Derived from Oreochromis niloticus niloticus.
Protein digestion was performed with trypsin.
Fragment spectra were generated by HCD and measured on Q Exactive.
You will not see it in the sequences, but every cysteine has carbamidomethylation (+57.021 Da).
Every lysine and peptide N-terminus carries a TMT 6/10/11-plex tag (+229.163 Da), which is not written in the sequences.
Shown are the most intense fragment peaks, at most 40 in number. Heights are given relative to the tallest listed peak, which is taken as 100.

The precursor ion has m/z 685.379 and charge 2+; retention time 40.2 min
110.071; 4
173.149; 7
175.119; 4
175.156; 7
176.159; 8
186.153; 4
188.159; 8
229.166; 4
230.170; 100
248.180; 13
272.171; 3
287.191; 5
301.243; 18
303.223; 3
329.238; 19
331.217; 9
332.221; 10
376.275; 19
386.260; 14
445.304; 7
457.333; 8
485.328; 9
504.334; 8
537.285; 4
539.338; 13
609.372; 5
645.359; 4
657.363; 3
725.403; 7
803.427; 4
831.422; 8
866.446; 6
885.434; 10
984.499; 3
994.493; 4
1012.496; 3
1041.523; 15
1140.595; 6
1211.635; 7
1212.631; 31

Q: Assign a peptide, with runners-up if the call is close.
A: VGVCGEYK
Probability: 0.99

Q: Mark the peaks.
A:
376.275 y(1)
539.338 y(2)
725.403 y(4)
885.434 y(5)
984.499 y(6)
1041.523 y(7)
329.238 b(1)
386.260 b(2)
485.328 b(3)
645.359 b(4)
831.422 b(6)
994.493 b(7)
301.243 a(1)
457.333 a(3)
803.427 a(6)
230.170 whole tag